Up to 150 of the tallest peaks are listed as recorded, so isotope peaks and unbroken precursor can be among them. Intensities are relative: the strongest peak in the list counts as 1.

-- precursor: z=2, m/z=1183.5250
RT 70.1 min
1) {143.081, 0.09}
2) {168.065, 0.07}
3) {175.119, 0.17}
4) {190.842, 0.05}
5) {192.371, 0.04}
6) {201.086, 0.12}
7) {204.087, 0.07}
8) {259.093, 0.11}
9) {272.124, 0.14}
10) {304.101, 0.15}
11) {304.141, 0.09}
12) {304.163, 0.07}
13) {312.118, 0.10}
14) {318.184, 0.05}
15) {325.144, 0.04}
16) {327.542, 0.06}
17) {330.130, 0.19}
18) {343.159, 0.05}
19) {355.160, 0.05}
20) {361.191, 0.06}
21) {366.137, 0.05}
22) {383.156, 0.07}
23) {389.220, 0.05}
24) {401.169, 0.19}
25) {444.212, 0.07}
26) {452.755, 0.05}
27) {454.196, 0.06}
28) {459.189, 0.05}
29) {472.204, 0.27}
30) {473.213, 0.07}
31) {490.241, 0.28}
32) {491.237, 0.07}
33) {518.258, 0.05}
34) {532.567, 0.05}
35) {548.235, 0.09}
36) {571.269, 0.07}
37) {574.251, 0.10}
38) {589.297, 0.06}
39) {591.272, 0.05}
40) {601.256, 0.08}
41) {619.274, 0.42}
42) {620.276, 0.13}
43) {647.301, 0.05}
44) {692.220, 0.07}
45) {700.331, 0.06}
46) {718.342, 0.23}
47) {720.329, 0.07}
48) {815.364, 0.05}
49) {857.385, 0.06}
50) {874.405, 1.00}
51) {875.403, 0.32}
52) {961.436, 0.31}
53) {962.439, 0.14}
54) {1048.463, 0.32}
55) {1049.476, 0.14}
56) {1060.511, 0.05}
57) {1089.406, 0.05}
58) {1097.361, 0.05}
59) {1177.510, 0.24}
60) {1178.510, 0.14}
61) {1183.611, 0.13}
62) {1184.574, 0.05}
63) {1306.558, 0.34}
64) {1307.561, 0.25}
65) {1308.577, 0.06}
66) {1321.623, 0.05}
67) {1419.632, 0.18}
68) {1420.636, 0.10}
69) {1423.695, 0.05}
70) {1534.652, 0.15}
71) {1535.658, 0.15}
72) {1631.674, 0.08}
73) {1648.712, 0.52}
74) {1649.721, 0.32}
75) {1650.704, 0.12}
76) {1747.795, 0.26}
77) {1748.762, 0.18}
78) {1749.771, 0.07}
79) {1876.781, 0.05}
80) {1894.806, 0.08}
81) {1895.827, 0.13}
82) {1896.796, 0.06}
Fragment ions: [(175.119, "y1+ +R"), (304.163, "y2+ +E"), (490.241, "y3+ +W"), (720.329, "y5+ +TE"), (874.405, "y7+ +PG"), (961.436, "y8+ +S"), (1048.463, "y9+ +S"), (1177.510, "y10+ +E"), (1306.558, "y11+ +E"), (1419.632, "y12+ +I"), (1534.652, "y13+ +D"), (1648.712, "y14+ +N"), (143.081, "b2+ +AA"), (272.124, "b3+ +E"), (401.169, "b4+ +E"), (472.204, "b5+ +A"), (619.274, "b6+ +F"), (718.342, "b7+ +V"), (1876.781, "b18+"), (857.385, "y7-NH3+"), (1631.674, "y14-NH3+"), (383.156, "b4-H2O+"), (454.196, "b5-H2O+"), (601.256, "b6-H2O+"), (700.331, "b7-H2O+"), (815.364, "b8-NH3+"), (444.212, "a5+"), (201.086, "internal-AE"), (259.093, "internal-EE"), (312.118, "internal-AEE-H2O"), (318.184, "internal-AFV"), (330.130, "internal-AEE"), (343.159, "internal-NDI"), (620.276, "b6+ M+1"), (875.403, "y7+ M+1"), (962.439, "y8+ M+1"), (1178.510, "y10+ M+1"), (1307.561, "y11+ M+1"), (1420.636, "y12+ M+1"), (1535.658, "y13+ M+1"), (1649.721, "y14+ M+1")]
Hits:
#1 AAEEAFVNDIEESSPGTEWER	99%
Formula: C101H148N26O40
Monoisotopic mass: 2365.0346 Da
Mass error: +0.4 ppm
Explained intensity: 71%
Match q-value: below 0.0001
Protein match: Clathrin light chain A (CLTA, P04973)
Precursor neutral mass: 2365.035 Da

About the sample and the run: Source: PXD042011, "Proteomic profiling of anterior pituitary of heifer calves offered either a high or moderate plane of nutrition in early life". The sample was sourced from Bos taurus. Sample details: material: anterior pituitary; time: 21 weeks of age. The proteins underwent trypsin digestion. The measurements used Q Exactive HF as the mass spectrometer and HCD for fragmentation.